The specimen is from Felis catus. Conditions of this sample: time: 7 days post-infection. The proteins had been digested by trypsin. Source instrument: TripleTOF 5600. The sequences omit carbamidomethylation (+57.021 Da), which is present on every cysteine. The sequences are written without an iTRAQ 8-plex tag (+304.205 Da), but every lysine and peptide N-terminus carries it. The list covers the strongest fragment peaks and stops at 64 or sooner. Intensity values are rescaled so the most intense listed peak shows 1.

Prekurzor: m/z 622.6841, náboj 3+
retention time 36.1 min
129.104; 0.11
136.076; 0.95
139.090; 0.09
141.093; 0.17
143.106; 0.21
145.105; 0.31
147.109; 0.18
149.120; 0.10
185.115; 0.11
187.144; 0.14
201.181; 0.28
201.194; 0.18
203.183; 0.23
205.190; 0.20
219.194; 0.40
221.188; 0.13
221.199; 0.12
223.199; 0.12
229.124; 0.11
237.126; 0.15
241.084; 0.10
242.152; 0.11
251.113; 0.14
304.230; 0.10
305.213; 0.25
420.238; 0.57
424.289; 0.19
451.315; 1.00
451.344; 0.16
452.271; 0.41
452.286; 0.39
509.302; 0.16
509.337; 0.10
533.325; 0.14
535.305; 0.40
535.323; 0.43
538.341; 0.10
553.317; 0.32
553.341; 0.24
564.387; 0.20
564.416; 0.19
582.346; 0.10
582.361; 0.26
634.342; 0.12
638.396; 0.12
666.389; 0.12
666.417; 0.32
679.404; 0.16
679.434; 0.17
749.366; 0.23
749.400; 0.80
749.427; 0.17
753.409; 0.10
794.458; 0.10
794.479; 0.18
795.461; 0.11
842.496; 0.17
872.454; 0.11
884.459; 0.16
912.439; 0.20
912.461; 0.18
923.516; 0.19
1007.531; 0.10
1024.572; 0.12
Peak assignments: 136.076 = immonium Y; 305.213 = intact tag; 424.289 = a1; 451.315 = y1; 452.286 = b1; 535.323 = b2-H2O; 553.341 = b2; 564.416 = y2; 666.417 = b3; 679.434 = y3; 794.479 = b4; 842.496 = y4; 923.516 = b5; 1007.531 = b6-NH3; 1024.572 = b6
Putative IDs:
1. FTLQETYDLK (very strong)
Elemental formula: C72[13C]14H136N18[15N]2O25; Precursor error: -4.9 ppm; Matched intensity: 34%; Cleavages seen: 9 of 9; Taxon: Felis catus; Measured neutral mass: 1865.030 Da; Stretches of unproven order: none